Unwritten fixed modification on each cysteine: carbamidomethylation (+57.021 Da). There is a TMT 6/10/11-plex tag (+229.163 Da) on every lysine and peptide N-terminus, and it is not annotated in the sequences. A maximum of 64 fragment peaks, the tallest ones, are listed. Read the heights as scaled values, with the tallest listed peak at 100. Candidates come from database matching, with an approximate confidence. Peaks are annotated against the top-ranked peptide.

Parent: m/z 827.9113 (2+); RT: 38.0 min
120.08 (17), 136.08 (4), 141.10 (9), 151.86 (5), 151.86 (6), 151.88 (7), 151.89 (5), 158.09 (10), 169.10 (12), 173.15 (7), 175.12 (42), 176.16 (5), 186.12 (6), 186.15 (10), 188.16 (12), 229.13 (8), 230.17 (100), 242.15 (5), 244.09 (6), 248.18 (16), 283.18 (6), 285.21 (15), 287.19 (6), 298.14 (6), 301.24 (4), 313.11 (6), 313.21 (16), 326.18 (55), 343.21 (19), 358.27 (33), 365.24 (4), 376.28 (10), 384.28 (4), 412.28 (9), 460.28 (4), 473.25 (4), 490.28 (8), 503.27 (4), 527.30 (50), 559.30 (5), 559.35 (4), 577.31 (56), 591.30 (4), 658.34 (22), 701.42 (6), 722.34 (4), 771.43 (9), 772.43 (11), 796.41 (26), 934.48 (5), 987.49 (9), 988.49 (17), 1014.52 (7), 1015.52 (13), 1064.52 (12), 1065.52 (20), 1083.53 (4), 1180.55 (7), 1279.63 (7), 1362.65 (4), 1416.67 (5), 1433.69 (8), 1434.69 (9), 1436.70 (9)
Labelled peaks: tag ion 230.17, y5 577.31, y3-NH3 326.18, b3-CH4SO 527.30, y1 175.12, b4-CH4SO 658.34, y3 343.21, Imm-F 120.08, y9 1064.52, y1-NH3 158.09, b5-CH4SO 771.43, b2-CH4SO 412.28, y2-NH3 229.13, y4 490.28, b7-CH4SO 1014.52, y5-H2O 559.30, b4 722.34, y4-NH3 473.25, b3 591.30
Ranked matches:
1. M[+15.9949]VDMLQDSFPAR [0.98]
Formula: C68[13C]4H116N17[15N]O22S2 | Cleavages seen: 6 of 11 | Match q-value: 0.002 | Taxon: Rattus norvegicus | Order not shown by the fragments: M1-D3, L5-D7, P10-A11

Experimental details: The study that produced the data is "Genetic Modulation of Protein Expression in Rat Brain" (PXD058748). Sample origin: Rattus norvegicus. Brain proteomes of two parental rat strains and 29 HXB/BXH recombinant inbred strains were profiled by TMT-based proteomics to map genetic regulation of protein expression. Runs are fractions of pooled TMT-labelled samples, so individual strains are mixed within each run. Experimental condition: material: whole brain. The digest was prepared with trypsin. Fragmentation was carried out by HCD, with Orbitrap Fusion as the instrument.